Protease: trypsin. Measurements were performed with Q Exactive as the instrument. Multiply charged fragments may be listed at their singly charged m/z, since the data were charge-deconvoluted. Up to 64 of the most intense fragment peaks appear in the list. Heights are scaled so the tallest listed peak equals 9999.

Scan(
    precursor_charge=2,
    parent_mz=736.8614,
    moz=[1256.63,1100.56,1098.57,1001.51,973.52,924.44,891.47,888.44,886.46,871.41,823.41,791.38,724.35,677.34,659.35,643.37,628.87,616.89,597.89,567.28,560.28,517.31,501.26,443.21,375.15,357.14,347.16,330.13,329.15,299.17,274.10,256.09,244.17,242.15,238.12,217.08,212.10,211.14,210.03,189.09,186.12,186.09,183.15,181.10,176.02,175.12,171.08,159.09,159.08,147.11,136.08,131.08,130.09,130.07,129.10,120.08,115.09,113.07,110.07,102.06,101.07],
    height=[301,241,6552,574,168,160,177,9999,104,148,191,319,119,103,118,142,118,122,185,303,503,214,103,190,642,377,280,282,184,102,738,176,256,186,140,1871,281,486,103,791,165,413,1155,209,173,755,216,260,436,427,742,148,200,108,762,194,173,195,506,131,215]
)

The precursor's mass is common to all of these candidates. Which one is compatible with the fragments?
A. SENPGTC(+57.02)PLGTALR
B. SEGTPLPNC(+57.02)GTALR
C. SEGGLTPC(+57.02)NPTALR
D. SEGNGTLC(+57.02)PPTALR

B, which is SEGTPLPNC(+57.02)GTALR. b and y ions matched: 4 for A, 12 for B, 4 for C and 4 for D.

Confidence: 99%
Fragment matches:
| m/z | ion |
|---|---|
| 175.12 | y1 |
| 517.31 | y5 |
| 677.34 | y6 |
| 791.38 | y7 |
| 888.44 | y8 |
| 1001.51 | y9 |
| 501.26 | y9++ |
| 1098.57 | y10 |
| 1256.63 | y12 |
| 217.08 | b2 |
| 274.10 | b3 |
| 375.15 | b4 |
| 871.41 | y8-NH3 |
| 256.09 | b3-H2O |
| 357.14 | b4-H2O |
| 567.28 | b6-H2O |
| 189.09 | a2 |
| 347.16 | a4 |
| 131.08 | int. GT-CO |
| 159.08 | int. GT |
| 183.15 | int. PL-CO |
| 211.14 | int. PL |
| 212.10 | int. PN |
| 102.06 | imm E |